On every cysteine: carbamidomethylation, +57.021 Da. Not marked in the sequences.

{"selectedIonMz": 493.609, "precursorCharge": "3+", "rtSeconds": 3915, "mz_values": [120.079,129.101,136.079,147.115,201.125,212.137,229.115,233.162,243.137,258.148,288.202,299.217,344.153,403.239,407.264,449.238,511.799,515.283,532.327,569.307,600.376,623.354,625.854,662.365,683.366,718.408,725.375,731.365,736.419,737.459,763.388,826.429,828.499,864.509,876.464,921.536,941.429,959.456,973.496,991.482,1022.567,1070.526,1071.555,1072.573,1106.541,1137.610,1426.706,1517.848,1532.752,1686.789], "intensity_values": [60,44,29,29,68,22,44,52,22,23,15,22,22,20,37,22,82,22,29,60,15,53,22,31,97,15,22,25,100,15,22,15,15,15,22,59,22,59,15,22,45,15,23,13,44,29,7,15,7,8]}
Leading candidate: IDLDTGKITDFIK
Confidence: 99%
Also possible: none
Modifications: none
Matched intensity: 50%
Backbone bonds with an ion: 9 of 12
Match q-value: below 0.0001
Fragment annotation:
y(1)	147.12
y(3)	407.26
y(6)	736.42
y(7)	864.51
y(8)	921.54
y(9)++	511.80
y(10)	1137.61
y(10)++	569.31
y(11)++	625.85
y(12)++	683.37
b(2)	229.12
b(10)	1072.57
y(1)-H2O	129.10
y(6)-H2O	718.41
b(7)-H2O	725.38
a(2)	201.13
immonium F	120.08

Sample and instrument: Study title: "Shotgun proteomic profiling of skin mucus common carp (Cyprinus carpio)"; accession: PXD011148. Sample organism: Cyprinus carpio. Sample conditions: material: skin mucus; treatment: Ichthyophthirius multifiliis exposure by cohabitation; time: 1 day post-exposure; group: exposed 1 day. The proteins underwent trypsin digestion. Instrument used: TripleTOF 5600.